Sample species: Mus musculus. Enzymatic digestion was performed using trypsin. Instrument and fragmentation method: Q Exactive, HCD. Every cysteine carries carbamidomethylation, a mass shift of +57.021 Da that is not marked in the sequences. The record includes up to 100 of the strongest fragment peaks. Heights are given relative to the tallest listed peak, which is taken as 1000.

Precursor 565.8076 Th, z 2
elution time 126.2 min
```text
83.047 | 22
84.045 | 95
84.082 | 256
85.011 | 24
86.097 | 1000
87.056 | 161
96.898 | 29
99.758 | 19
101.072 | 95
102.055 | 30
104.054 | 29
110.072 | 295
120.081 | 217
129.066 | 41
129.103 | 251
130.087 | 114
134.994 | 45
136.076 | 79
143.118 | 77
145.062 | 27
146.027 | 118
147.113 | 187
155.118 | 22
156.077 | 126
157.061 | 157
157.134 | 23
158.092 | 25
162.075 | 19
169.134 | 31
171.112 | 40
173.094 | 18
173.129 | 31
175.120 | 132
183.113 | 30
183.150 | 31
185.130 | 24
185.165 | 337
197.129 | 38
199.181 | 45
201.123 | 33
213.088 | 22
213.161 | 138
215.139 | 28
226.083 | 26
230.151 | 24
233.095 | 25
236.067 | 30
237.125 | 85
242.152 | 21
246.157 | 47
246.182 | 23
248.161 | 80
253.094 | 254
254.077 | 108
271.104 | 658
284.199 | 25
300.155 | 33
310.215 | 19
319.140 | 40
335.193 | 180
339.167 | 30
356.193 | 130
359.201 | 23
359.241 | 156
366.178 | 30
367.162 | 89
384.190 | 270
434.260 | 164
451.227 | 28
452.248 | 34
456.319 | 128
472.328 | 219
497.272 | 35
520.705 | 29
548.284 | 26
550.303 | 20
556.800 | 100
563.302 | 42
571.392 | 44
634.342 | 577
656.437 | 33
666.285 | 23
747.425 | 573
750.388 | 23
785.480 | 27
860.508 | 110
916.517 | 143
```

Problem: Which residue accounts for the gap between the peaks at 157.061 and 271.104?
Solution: The difference is 114.043, which corresponds to asparagine (N), residue mass 114.043.

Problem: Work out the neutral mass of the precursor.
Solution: The neutral mass is 1129.601 Da, from (m/z − 1.00728) × 2.

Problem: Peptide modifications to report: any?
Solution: Yes. On the peptide: formylation on the N-terminus.

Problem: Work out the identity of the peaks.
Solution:
y1: 147.113
y2: 248.161
y3: 335.193
y4: 434.260
y5: 563.302
y6: 634.342
y7: 747.425
y8: 860.508
b1: 157.061
b2: 271.104
b3: 384.190
b4: 497.272
y1-H2O: 129.103
y1-NH3: 130.087
y2-H2O: 230.151
b2-H2O: 253.094
b2-NH3: 254.077
b3-H2O: 366.178
b3-NH3: 367.162
b5-H2O: 550.303
a1: 129.066
a3: 356.193
prec-H2O^2: 556.800
int. IA-CO: 157.134
int. IA: 185.130
int. AEV: 300.155
imm(E-H2O): 84.045
imm(K-NH3): 84.082
imm(L/I): 86.097
imm(N): 87.056
imm(Q): 101.072
imm(E): 102.055

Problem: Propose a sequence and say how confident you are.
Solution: (+27.99)-QNLIAEVSTK
Estimated confidence: 85%
Next best: none found

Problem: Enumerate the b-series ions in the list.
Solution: b1, b2, b3 and b4.

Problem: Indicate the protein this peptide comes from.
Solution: Carbamoyl-phosphate synthase [ammonia], mitochondrial (Cps1, Q8C196), residues 198 to 207.